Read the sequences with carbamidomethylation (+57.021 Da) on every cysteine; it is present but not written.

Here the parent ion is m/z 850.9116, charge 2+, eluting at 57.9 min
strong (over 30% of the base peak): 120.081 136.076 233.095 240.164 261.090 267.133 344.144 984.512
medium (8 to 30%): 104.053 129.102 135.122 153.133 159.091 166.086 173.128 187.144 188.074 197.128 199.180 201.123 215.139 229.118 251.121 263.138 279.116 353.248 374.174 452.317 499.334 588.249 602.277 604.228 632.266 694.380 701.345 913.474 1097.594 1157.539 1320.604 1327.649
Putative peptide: MEIDDLASNMEVISK(+6.02) (confidence 99%)
Formula: C64[13C]6H119N17O27S2
Theoretical neutral mass: 1699.8104 Da
Error: -1.0 ppm
Explained intensity: 52%
Bonds covered: 9 of 14
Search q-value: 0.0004
Measured neutral mass: 1699.809 Da
Annotated peaks: y1 153.133, y2 240.164, y3 353.248, y4 452.317, y8 913.474, y9 984.512, y10 1097.594, y12 1327.649, b2 261.090, b3 374.174, b5 604.228, y1-H2O 135.122, a2 233.095, int IS-CO 173.128, int IS 201.123, int ID 229.118, int IDD 344.144, imm. M 104.053

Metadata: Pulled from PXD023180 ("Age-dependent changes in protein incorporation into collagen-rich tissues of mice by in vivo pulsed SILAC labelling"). The sample material stems from Mus musculus. Conditions of this sample: treatment: pulsed SILAC heavy lysine diet. Peptides were generated by digestion with trypsin. Fragmentation was carried out by HCD.